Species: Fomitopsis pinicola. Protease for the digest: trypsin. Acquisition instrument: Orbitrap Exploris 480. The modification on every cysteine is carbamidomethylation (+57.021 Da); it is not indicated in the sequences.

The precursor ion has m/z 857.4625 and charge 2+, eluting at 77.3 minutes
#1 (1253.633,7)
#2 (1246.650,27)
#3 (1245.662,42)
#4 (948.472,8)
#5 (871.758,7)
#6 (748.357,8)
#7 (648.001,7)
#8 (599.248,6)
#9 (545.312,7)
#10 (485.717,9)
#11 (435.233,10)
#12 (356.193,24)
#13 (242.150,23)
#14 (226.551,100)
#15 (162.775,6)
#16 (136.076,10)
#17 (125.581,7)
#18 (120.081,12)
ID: LQNLPSISLPTDYPR
Probability correct: 90%
Mods: none | Elemental formula: C77H124N20O24 | Calculated monoisotopic mass: 1712.9097 Da | Intensity explained: 39% | Cleavages seen: 6 of 14 | Measured neutral mass: 1712.910 Da | Order taken from the database: L1-Q2, P5-I7, S8-L9, P10-D12, Y13-R15
Fragment annotation: 435.23 y3, 748.36 y6, 948.47 y8, 1245.66 y11, 242.15 b2, 356.19 b3, 136.08 Y immonium